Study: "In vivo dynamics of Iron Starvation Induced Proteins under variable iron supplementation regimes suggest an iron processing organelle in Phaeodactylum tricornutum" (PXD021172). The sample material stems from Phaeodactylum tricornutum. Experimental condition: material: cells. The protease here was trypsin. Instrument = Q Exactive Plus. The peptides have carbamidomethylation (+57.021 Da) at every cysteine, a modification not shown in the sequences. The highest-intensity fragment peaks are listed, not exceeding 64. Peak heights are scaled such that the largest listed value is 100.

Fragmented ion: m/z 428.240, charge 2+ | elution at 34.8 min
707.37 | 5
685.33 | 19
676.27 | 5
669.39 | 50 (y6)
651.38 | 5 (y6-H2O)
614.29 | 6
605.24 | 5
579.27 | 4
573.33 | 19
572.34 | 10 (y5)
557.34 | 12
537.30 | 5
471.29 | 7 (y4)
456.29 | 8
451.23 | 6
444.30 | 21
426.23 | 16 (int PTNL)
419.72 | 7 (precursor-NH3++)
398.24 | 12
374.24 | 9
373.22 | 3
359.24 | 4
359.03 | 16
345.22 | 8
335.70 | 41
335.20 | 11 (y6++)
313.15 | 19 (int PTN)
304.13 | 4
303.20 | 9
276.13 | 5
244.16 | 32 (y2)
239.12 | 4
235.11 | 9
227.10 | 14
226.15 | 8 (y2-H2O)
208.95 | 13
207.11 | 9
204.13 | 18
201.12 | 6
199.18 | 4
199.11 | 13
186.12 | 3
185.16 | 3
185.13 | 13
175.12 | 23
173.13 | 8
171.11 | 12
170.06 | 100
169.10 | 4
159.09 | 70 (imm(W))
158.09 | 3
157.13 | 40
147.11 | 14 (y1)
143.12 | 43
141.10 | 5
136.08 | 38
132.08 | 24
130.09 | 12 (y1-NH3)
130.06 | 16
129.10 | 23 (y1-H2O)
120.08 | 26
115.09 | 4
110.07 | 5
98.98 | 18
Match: WPTNLPK
ID confidence: high, 95%
Chemical formula: C41H62N10O10; Calculated mass: 854.4650 Da; Share of listed intensity explained: 29%; Bond coverage: 5 of 6; Neutral mass: 854.465 Da; Residues the ladder does not order: N4-L5